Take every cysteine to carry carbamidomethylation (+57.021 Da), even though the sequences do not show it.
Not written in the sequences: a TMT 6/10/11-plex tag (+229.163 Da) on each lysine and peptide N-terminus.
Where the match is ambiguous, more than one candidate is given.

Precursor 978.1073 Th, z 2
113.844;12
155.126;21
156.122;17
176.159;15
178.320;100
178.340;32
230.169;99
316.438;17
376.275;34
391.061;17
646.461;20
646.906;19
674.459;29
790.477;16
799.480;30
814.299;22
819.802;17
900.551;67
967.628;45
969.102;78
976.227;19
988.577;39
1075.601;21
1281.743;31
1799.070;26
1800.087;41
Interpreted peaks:
230.17 tag ion
376.28 y1
646.46 a2
674.46 b2
790.48 b8(2+)
967.63 y4
969.10 p-18(2+)
988.58 b5
1075.60 b6
1281.74 y7
Proposed sequence: SKGQESFKK
Estimated confidence: good
Chemical formula: C77[13C]16H155N17[15N]4O23
Monoisotopic mass: 1954.2023 Da
Precursor mass error: -1.1 ppm
Intensity explained: 46%
Bonds covered: 4 of 8
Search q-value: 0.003
Protein: Nucleophosmin (NPM1, P06748)
Protein positions: 222-230
Residues whose order the peaks leave open: S1-K2, G3-E5, F7-K8

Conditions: Taxonomy: Homo sapiens. Experimental condition: material: cultured cells. The protease used was trypsin. Spectra from Orbitrap Fusion Lumos, fragmentation method HCD.